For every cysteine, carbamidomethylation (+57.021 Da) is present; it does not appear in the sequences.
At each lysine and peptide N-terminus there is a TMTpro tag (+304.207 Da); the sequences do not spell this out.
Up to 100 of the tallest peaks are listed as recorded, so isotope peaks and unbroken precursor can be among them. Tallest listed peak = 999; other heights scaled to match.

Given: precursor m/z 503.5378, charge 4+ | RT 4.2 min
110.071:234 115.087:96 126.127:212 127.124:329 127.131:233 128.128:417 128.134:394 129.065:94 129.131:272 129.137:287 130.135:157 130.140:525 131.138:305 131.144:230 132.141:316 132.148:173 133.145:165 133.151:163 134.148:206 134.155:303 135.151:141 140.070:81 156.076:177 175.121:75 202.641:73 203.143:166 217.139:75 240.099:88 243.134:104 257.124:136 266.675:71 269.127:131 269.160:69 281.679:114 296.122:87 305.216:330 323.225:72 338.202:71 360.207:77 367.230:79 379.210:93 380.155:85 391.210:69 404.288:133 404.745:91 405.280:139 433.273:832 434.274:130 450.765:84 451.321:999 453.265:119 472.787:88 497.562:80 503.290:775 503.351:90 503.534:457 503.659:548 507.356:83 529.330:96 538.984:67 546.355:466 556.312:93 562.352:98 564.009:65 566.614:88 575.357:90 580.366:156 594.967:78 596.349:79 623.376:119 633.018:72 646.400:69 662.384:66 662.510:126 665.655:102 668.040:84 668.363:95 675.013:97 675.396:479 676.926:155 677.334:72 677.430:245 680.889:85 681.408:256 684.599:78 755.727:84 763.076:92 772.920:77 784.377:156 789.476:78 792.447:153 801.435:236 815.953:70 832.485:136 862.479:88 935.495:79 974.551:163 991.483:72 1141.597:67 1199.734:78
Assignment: QLER(cit)QQLETEK
How sure: 90%
Modified residues: citrullination on R4
Chemical formula: C74[13C]14H149N19[15N]4O29
Bond coverage: 7 of 10
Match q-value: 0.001
Source protein: Ezrin (EZR, P15311)
Location: 317-327
Taxon: Homo sapiens
Stretches of unproven order: Q5-E8
Peak labels:
reporter ion	126.127
reporter ion	127.124
reporter ion	127.131
reporter ion	128.128
reporter ion	128.134
reporter ion	129.131
reporter ion	129.137
reporter ion	130.135
reporter ion	130.140
reporter ion	131.138
reporter ion	131.144
reporter ion	132.141
reporter ion	132.148
reporter ion	133.145
reporter ion	133.151
reporter ion	134.148
reporter ion	134.155
reporter ion	135.151
y2-H2O++	281.679
tag ion	305.216
a1	405.280
b1	433.273
b1 13C	434.274
y1	451.321
y5-H2O++	453.265
b2-NH3	529.330
b2	546.355
y2-H2O	562.352
y2	580.366
b3	675.396
y3	681.408
y4-H2O	792.447
b4	832.485

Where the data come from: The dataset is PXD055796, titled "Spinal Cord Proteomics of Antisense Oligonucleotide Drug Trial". Source organism: Homo sapiens. Proteins were cut into peptides with trypsin. Measured on Orbitrap Astral (HCD).